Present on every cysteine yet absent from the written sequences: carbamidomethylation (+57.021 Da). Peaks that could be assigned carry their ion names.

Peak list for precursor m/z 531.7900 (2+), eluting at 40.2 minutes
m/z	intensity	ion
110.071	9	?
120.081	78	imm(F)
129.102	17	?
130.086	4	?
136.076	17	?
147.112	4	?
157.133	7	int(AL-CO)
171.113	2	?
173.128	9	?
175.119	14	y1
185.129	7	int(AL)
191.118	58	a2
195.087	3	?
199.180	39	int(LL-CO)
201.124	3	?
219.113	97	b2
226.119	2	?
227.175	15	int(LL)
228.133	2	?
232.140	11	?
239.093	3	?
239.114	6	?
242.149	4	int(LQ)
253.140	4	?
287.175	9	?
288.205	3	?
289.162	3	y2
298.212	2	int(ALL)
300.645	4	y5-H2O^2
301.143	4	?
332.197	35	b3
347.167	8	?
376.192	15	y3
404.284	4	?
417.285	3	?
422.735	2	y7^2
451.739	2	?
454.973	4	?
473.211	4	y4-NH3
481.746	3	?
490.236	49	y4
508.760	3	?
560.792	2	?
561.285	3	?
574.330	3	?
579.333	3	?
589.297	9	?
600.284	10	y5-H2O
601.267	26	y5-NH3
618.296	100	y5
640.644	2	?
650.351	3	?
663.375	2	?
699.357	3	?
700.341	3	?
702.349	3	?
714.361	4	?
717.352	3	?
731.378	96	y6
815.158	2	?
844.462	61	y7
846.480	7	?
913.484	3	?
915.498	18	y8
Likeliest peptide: FALLQNSNR (prob. 90%)
Modified residues: none; Theoretical neutral mass: 1061.5618 Da; Mass error: +3.4 ppm; Taxon: Homo sapiens

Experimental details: The sample comes from Homo sapiens. Precursors were fragmented using HCD.